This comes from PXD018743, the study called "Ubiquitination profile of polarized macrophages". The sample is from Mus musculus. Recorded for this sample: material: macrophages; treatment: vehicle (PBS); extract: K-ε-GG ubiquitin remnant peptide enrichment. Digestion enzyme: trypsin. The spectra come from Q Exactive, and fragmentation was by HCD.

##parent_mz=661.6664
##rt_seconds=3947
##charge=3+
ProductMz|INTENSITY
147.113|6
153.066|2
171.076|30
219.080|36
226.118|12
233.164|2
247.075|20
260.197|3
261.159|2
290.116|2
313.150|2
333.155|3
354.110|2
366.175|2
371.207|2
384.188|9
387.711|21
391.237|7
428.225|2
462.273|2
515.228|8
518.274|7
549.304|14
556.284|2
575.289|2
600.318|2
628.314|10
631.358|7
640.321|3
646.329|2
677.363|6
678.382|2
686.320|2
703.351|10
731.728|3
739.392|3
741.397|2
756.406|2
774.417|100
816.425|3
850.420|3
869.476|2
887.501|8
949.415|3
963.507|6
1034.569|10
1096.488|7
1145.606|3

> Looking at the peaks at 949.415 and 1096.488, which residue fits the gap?
gap=147.073; residue=phenylalanine (F); residue mass=147.068

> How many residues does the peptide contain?
Its length is 16 residues.

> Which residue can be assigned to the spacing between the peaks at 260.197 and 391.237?
They sit 131.040 apart, and that matches methionine (M) (residue mass 131.040).

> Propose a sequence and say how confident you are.
DMFGQK[GG]QFLPQSAMLK
Reliability: 99%

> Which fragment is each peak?
147.113 is y1, 219.080 is a2, 226.118 is internal PQ, 233.164 is internal FL-CO, 247.075 is b2, 260.197 is y2, 261.159 is internal FL, 290.116 is internal SAM, 313.150 is internal PQS, 333.155 is internal FGQ, 384.188 is internal PQSA, 387.711 is y7²⁺, 391.237 is y3, 428.225 is internal GQK[GG], 462.273 is y4, 515.228 is internal PQSAM, 518.274 is internal K[GG]QF, 549.304 is y5, 556.284 is internal GQK[GG]Q, 575.289 is internal FGQK[GG], 628.314 is internal PQSAML, 631.358 is internal K[GG]QFL, 646.329 is internal QK[GG]QF, 677.363 is y6, 756.406 is y7-H2O, 774.417 is y7, 887.501 is y8, 949.415 is b7, 1034.569 is y9, 1096.488 is b8, 1145.606 is y10-NH3

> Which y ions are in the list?
y1, y2, y3, y4, y5, y6, y7, y8 and y9.

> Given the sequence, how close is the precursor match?
That is an error of +1.0 ppm, since the calculated m/z is 661.6657.

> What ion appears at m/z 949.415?
m/z 949.415 represents b7, namely the first 7 residues (DMFGQKQ), charge 1+.

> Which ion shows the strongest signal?
The peak at m/z 774.417 belongs to y7, i.e. the last 7 residues (PQSAMLK), charge 1+.